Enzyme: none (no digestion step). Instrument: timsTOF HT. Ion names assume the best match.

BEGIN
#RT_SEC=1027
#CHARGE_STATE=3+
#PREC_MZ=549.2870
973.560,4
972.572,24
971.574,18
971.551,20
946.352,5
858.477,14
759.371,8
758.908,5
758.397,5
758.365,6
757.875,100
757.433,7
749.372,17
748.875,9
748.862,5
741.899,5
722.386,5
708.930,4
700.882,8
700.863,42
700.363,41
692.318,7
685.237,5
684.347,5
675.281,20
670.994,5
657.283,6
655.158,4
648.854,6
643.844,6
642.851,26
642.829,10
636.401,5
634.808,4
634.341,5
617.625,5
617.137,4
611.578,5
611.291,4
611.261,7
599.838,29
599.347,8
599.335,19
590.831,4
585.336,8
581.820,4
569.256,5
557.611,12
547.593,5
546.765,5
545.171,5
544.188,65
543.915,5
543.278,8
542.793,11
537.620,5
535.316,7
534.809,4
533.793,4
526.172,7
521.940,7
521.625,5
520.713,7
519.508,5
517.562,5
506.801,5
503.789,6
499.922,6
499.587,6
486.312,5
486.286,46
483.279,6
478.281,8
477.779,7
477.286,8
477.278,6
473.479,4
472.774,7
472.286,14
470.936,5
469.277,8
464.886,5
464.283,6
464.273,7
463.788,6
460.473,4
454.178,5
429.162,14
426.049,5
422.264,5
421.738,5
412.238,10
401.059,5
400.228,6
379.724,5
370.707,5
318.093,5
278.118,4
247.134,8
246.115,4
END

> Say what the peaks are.
675.28: y6 | 757.43: b7 | 858.48: b8 | 971.57: b9 | 486.29: b9++ | 534.81: b10++ | 599.34: b11++ | 642.85: b12++ | 700.36: b13++ | 757.88: b14++ | 657.28: y6-H2O | 370.71: b7-NH3++ | 477.28: b9-H2O++ | 477.78: b9-NH3++ | 634.34: b12-NH3++ | 748.88: b14-H2O++ | 749.37: b14-NH3++ | 543.28: prec-H2O+++ | 318.09: internal-SDD | 429.16: internal-PESD | 544.19: internal-PESDD | 478.28: b9-NH3++ M+1 | 700.86: b13++ M+1

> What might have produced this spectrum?
SLRKNSATIPESDDL
Reliability: confident

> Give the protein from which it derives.
Histidine ammonia-lyase (Hal, P35492), residues 643 to 657.

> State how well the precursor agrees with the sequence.
Theoretical m/z = 549.2846, thus error = +4.4 ppm.

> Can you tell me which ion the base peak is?
You are looking at b14++ at m/z 757.875, which corresponds to the first 14 residues (SLRKNSATIPESDD), charge 2+.